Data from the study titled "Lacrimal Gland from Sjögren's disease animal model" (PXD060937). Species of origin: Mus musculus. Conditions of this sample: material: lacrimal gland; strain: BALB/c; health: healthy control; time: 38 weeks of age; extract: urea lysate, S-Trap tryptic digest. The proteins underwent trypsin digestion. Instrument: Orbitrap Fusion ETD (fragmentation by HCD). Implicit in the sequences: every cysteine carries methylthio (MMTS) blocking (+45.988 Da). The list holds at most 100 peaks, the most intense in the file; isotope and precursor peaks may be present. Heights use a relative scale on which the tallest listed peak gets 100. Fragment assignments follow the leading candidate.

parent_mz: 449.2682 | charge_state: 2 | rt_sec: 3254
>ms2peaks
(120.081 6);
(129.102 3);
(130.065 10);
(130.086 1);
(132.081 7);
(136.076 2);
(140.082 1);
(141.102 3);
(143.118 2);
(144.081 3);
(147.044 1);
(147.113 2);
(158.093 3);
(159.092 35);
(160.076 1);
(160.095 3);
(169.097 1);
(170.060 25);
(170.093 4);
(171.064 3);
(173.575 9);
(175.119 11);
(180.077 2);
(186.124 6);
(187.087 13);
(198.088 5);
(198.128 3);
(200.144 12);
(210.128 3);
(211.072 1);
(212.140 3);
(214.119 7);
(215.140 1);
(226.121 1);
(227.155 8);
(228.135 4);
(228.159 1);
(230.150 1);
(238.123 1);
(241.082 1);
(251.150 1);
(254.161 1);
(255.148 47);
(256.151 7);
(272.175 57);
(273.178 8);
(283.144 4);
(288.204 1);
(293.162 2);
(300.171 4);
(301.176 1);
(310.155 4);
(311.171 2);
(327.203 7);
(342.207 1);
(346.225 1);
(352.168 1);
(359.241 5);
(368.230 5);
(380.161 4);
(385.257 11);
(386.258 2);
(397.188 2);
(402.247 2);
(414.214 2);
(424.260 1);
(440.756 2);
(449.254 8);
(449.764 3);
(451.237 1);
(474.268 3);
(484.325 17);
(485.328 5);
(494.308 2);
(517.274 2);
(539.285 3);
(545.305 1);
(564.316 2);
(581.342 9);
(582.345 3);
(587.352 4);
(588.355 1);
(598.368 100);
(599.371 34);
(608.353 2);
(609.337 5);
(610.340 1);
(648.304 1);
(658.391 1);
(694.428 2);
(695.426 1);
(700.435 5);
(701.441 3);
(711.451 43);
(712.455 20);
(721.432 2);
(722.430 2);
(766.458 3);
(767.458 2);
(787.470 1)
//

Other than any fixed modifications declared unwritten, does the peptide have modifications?
No modification to report.

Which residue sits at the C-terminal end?
Residue: arginine (R).

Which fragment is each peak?
175.12 = y1 +R; 272.18 = y2 +P; 385.26 = y3 +L; 484.33 = y4 +V; 598.37 = y5 +N; 711.45 = y6 +I; 300.17 = b2 +WI; 414.21 = b3 +N; 158.09 = y1-NH3; 254.16 = y2-H2O; 255.15 = y2-NH3; 368.23 = y3-NH3; 581.34 = y5-NH3; 694.43 = y6-NH3; 397.19 = b3-NH3; 608.35 = b5-H2O; 609.34 = b5-NH3; 440.76 = parent-NH3^2; 186.12 = internal NV-CO; 214.12 = internal NV; 228.14 = internal IN; 327.20 = internal INV; 424.26 = internal NVLP; 159.09 = Imm-W; 160.10 = Imm-W+i; 256.15 = y2-NH3+i; 273.18 = y2+i; 301.18 = b2+i; 386.26 = y3+i; 485.33 = y4+i; 582.35 = y5-NH3+i; 599.37 = y5+i; 610.34 = b5-NH3+i; 695.43 = y6-NH3+i; 712.46 = y6+i

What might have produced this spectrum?
WINVLPR (0.99)

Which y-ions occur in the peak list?
y1, y2, y3, y4, y5 and y6.

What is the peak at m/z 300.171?
What appears at m/z 300.171 is b2, namely the first 2 residues (WI), charge 1+.

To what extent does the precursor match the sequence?
Theoretical m/z = 449.2689, thus error = -1.5 ppm.

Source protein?
Exocrine gland secreted peptide 18 (Esp18, A8R0V1), residues 81 to 87.